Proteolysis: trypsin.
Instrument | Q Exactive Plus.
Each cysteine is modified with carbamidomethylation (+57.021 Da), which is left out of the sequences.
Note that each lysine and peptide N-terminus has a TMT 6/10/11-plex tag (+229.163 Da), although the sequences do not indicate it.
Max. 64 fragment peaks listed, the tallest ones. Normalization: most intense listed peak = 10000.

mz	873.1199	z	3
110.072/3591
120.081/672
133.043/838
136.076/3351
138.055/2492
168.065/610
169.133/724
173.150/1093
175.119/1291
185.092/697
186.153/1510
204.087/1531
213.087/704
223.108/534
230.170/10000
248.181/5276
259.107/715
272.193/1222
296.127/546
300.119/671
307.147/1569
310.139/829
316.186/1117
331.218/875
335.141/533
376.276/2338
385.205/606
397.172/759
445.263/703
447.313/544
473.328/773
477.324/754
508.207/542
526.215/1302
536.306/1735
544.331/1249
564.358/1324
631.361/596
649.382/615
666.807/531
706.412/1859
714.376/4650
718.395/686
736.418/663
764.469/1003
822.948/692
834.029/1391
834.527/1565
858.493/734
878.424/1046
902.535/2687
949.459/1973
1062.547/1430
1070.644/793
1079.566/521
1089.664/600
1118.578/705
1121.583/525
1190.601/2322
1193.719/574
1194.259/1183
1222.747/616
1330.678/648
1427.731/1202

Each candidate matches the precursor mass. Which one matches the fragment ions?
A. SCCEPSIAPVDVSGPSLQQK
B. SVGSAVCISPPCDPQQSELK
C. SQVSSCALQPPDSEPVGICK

Candidate C.

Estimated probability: 99%
Fragment ions:
m/z 230.170: cleaved tag
m/z 714.376: y11^2
m/z 902.535: y6
m/z 376.276: y1
m/z 1190.601: b9
m/z 949.459: b7
m/z 706.412: y4
m/z 536.306: y2
m/z 1062.547: b8
m/z 526.215: internal PPDSE
m/z 544.331: b3
m/z 1427.731: y11
m/z 878.424: b6
m/z 133.043: C(cam) immonium
m/z 310.139: internal PPD
m/z 397.172: internal PPDS
m/z 445.263: b2
m/z 718.395: b5
m/z 300.119: internal PDS
m/z 1330.678: y10
m/z 649.382: y3
m/z 631.361: b4